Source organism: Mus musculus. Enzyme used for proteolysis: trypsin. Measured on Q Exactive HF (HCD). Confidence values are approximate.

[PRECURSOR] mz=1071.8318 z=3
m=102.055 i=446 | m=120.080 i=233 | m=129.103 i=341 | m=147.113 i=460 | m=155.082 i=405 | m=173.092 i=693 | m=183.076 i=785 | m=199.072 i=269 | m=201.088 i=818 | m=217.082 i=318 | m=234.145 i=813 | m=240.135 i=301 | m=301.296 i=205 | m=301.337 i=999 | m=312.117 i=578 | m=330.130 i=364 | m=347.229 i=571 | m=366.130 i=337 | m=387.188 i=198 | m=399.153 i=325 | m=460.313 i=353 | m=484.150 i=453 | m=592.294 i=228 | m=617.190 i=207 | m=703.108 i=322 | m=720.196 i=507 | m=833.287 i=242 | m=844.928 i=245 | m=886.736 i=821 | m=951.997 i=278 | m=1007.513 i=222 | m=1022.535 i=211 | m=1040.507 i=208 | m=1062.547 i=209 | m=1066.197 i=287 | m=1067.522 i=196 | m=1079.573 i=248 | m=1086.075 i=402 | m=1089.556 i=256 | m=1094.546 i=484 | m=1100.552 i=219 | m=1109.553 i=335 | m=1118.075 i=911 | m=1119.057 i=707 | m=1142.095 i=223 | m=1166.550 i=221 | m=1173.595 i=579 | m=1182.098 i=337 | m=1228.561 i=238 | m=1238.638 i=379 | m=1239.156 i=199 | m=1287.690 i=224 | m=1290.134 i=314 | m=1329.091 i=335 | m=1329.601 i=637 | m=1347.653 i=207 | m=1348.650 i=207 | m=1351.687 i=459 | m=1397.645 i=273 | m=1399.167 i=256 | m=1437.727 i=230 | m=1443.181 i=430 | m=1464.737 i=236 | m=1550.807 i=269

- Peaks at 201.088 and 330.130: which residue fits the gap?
  The spacing of 129.042 matches glutamate (E), whose residue mass is 129.043.

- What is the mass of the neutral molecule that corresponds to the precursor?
  First m/z − 1.00728, then × 3: 3212.474 Da.

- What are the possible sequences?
  1. EAESCDCLQGFQLTHSLGGGTGSGM[Oxidation]GTLLISK, near certain

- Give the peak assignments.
  1118.075 [y(23)++], 201.088 [b(2)], 234.145 [y(2)], 183.076 [b(2)-H2O], 173.092 [a(2)], 1173.595 [y(24)-NH3++], 312.117 [b(3)-H2O], 347.229 [y(3)], 720.196 [b(7)-H2O], 147.113 [y(1)], 1351.687 [y(15)], 102.055 [a(1)], 1086.075 [y(23)-CH4SO++], 1238.638 [y(25)++], 330.130 [b(3)], 460.313 [y(4)], 129.103 [y(1)-H2O], 1182.098 [y(24)++], 1109.553 [y(23)-NH3++], 399.153 [b(4)-H2O], 217.082 [int(ES)], 1290.134 [y(26)++], 951.997 [y(20)++], 199.072 [int(ES-H2O)], 1089.556 [y(22)++], 1399.167 [y(28)++], 1079.573 [y(11)], 844.928 [y(18)++], 833.287 [b(8)-H2O], 120.080 [Imm-F], 1287.690 [y(15)-CH4SO], 1007.513 [y(21)-NH3++], 1022.535 [y(10)], 1062.547 [y(11)-NH3], 617.190 [b(6)-H2O], 1347.653 [y(27)++]
Probable co-eluting peptide: DSYLILETLPTEYDSRVK, 2+, precursor 1071.55. Ions: 366.130 [b(3)], 592.294 [b(5)], 1094.546 [y(9)], 1437.727 [y(12)], 1550.807 [y(13)]